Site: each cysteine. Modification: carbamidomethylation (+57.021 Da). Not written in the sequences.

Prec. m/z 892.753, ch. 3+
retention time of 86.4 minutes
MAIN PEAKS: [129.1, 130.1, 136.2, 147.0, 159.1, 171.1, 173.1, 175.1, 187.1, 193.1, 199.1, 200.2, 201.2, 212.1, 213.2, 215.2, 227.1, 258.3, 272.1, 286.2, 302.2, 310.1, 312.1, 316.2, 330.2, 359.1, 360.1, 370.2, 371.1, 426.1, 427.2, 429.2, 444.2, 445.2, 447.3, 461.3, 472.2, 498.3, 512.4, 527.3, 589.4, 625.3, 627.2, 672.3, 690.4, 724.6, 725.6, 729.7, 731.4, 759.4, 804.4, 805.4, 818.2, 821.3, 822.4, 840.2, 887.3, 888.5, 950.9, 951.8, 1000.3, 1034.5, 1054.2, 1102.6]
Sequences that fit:
1) DADGIVTLTLDDPTGSANVMNEHYK (99%)
Explained intensity: 36%; Stretches of unproven order: D1-A2, V6-T7, L8-D12, P13-A17, N18-V19, N21-E22
Fragment assignments: 129.1 y1-18, 136.2 Y immonium, 147.0 y1, 159.1 a2, 187.1 b2, 302.2 b3, 310.1 y2, 359.1 b4, 360.1 b4+i, 447.3 y3, 472.2 b5, 672.3 b7, 690.4 y5, 724.6 y13^2, 821.3 y6, 822.4 y6+i, 1034.5 y8

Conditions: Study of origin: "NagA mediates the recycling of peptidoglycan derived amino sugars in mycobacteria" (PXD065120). This sample is of Mycolicibacterium smegmatis origin. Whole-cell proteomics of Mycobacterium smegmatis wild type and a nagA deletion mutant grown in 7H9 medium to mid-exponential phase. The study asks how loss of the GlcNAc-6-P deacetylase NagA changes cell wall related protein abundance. The sample: material: whole cells; medium: Middlebrook 7H9; time: mid-exponential phase (OD600 0.8); genotype: nagA deletion mutant. Digestion enzyme: trypsin. These spectra were measured on Orbitrap Fusion. MS2 resolution: low (0.5 m/z tolerance).